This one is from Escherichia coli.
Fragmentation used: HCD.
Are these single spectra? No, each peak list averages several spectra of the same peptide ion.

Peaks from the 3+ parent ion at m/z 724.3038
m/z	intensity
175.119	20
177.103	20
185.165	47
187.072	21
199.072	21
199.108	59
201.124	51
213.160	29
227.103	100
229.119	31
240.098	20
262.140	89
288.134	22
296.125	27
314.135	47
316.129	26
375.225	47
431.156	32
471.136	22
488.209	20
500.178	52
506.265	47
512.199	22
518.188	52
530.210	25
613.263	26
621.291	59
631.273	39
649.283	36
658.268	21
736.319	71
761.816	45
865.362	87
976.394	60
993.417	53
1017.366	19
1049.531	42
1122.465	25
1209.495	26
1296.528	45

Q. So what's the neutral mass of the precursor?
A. M = (m/z − 1.00728) × 3 = 2169.890 Da.

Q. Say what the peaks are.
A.
* 262.14 = y2
* 375.23 = y3
* 506.27 = y4
* 621.29 = y5
* 736.32 = y6
* 865.36 = y7
* 993.42 = y8
* 1122.47 = y9
* 1209.50 = y10
* 1296.53 = y11
* 761.82 = y13^2
* 613.26 = y16^3
* 187.07 = b2
* 649.28 = b6
* 976.39 = y8-NH3
* 488.21 = y8-H2O^2
* 316.13 = b3-H2O
* 431.16 = b4-H2O
* 518.19 = b5-H2O
* 631.27 = b6-H2O
* 199.11 = PE-CO internal
* 201.12 = SL internal
* 227.10 = PE internal
* 229.12 = LD internal
* 296.13 = PES-H2O internal
* 314.14 = PES internal
* 530.21 = PESSE internal
* 658.27 = PESSEQ internal

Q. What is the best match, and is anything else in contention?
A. EGFDSLPESSEQEDDMLDK (99%)